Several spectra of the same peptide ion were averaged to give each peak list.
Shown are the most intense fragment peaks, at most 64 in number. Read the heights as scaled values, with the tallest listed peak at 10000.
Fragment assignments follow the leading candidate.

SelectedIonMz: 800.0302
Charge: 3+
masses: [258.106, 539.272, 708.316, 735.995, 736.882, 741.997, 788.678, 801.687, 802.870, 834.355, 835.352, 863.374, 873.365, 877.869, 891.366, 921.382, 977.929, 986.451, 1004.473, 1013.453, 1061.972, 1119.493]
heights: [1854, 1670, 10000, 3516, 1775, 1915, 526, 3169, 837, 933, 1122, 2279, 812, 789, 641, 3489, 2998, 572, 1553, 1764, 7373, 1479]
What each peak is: 863.374 = y7; 1119.493 = y9; 834.355 = y14++; 877.869 = y15++; 921.382 = y16++; 977.929 = y17++; 1013.453 = y18++; 1061.972 = y19++; 708.316 = y19+++; 741.997 = y20+++; 258.106 = b3-H2O; 539.272 = b6-H2O
Shortlist:
  SSTPALSSTC[+57.0215]SSIQQGQC[+57.0215]SHFK 90%

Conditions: In terms of species, the sample is from Zea mays. Dissociation method: CID.